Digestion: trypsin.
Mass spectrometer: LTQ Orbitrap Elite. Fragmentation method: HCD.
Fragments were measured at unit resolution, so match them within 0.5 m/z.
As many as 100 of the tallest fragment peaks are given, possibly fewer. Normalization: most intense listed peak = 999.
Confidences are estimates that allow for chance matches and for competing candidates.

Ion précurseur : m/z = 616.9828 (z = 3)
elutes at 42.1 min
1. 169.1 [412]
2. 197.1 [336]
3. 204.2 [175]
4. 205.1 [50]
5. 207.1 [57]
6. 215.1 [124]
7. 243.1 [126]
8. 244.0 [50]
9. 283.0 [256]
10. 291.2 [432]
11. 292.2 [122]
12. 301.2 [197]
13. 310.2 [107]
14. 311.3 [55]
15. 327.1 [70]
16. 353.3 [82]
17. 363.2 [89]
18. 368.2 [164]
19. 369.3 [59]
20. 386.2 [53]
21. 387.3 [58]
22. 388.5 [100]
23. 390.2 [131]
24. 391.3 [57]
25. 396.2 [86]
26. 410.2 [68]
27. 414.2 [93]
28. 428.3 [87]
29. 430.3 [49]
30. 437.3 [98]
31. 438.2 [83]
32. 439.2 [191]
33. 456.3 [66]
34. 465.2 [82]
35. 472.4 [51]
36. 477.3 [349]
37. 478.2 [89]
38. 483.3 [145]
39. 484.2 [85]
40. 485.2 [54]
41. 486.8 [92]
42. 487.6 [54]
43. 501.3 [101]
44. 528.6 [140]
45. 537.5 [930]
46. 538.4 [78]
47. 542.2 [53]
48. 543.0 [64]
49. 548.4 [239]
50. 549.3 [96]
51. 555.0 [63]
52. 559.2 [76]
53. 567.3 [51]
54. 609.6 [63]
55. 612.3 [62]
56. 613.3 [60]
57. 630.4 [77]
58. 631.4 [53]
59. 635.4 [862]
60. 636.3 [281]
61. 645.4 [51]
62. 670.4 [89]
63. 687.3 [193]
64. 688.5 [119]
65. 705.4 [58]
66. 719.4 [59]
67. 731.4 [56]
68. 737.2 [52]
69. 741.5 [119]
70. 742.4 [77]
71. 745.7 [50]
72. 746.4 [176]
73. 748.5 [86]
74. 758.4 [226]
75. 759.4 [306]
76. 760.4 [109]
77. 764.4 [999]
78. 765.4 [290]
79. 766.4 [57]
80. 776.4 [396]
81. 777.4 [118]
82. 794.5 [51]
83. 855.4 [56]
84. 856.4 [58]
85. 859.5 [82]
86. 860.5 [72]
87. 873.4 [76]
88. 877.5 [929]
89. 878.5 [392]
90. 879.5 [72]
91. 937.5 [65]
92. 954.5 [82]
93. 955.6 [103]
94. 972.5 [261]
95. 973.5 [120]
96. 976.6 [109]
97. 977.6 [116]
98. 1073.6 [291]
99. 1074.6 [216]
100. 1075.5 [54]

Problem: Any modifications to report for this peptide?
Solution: Negative.

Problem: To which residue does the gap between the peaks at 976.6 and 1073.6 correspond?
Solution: The difference is 97.0, which corresponds to proline (P), residue mass 97.1.

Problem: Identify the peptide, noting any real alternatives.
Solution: EGNLSFGAPVLESASVSGK (prob. 99%)

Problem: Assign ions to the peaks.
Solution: b2-H2O 169.1; y2 204.2; y3 291.2; b3 301.2; y4 390.2; b4-H2O 396.2; b4 414.2; b9-H2O++ 428.3; b9++ 437.3; y9++ 439.2; y5 477.3; y5 isotope 478.2; b5-H2O 483.3; b10++ 486.8; b5 501.3; y11++ 537.5; y6 548.4; y6 isotope 549.3; b6-H2O 630.4; y7 635.4; y7 isotope 636.3; b7 705.4; y8-H2O 746.4; b8-H2O 758.4; b8-NH3 759.4; b8-NH3 isotope 760.4; y8 764.4; y8 isotope 765.4; b8 776.4; b8 isotope 777.4; b9-H2O 855.4; b9-NH3 856.4; b9 873.4; y9 877.5; y9 isotope 878.5; b10-H2O 954.5; b10 972.5; b10 isotope 973.5; y10 976.6; y11 1073.6; y11 isotope 1074.6